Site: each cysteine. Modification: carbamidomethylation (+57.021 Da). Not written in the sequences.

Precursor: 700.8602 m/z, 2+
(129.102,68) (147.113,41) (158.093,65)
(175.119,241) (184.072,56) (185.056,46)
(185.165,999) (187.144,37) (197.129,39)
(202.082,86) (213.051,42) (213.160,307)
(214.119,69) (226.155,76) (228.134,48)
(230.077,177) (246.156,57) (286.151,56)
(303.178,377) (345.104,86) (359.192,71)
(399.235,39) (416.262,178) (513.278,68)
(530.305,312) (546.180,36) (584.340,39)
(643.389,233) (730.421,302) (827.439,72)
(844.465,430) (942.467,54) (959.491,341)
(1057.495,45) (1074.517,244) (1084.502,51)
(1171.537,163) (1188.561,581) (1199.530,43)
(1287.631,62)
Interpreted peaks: 175.12 [y1]; 246.16 [y2]; 303.18 [y3]; 416.26 [y4]; 530.31 [y5]; 643.39 [y6]; 730.42 [y7]; 844.47 [y8]; 959.49 [y9]; 1074.52 [y10]; 1188.56 [y11]; 1287.63 [y12]; 213.16 [b2]; 158.09 [y1-NH3]; 286.15 [y3-NH3]; 399.24 [y4-NH3]; 513.28 [y5-NH3]; 827.44 [y8-NH3]; 942.47 [y9-NH3]; 1057.50 [y10-NH3]; 1171.54 [y11-NH3]; 185.17 [a2]; 184.07 [internal NS-H2O]; 202.08 [internal NS]; 214.12 [internal VN]; 228.13 [internal LN]; 230.08 [internal ND]; 345.10 [internal NDD]
Putative IDs:
1. IVNDDNSLNIGAR, 99%
Mass error: +0.2 ppm | Share of listed intensity explained: 91% | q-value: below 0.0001 | From protein: Probable dual-specificity RNA methyltransferase RlmN (rlmN, Q99UQ0) | Position in protein: 192-204 | Taxon: Staphylococcus aureus | Measured neutral mass: 1399.706 Da | Order not fixed by the main ion series: none

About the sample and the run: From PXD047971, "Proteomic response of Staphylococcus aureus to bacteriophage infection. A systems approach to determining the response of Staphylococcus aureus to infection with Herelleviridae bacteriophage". Origin (species): Staphylococcus aureus. Cells were lysed with lysostaphin and deoxycholate, reduced with TCEP, alkylated with chloroacetamide, precipitated with chloroform-methanol, digested with trypsin and desalted on C18. Analysis was by nanoLC reversed-phase C18 on a Q Exactive HF-X with nano-ESI. The sample: strain: SA191REV (sequence type 239); material: cells; medium: LB. Protein cleavage by trypsin.